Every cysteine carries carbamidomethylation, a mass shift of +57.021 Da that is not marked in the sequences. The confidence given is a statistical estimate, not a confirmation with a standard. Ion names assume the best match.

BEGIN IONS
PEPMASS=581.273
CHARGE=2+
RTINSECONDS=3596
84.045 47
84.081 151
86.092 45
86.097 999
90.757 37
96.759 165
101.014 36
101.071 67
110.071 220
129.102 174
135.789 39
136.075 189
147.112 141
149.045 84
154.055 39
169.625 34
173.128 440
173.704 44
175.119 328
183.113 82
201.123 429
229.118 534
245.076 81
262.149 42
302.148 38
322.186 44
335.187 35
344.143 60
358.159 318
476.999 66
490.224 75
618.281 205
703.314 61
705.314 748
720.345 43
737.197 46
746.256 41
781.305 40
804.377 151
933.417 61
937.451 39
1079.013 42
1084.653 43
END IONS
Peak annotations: immonium L/I = 86.097; y7 = 705.314; b2 = 229.118; a2 = 201.123; y1 = 175.119; b3 = 358.159; y6 = 618.281; y8 = 804.377; DE internal = 245.076; y4 = 490.224; y9 = 933.417; DEV internal = 344.143; immonium E-H2O = 84.045
Top hit: IDEVSGAAEDR
Confidence in the match: 99%
Modifications: none
Elemental formula: C46H76N14O21
Monoisotopic mass: 1160.5309 Da
Neutral mass: 1160.531 Da
Residues whose order the peaks leave open: I1-D2, G6-A7, A8-D10

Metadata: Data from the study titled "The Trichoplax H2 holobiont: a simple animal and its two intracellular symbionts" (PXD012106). Organism of origin: Trichoplax sp. H2. Sample conditions: material: whole animals. The protease here was trypsin. Instrument = Q Exactive; fragmentation = HCD.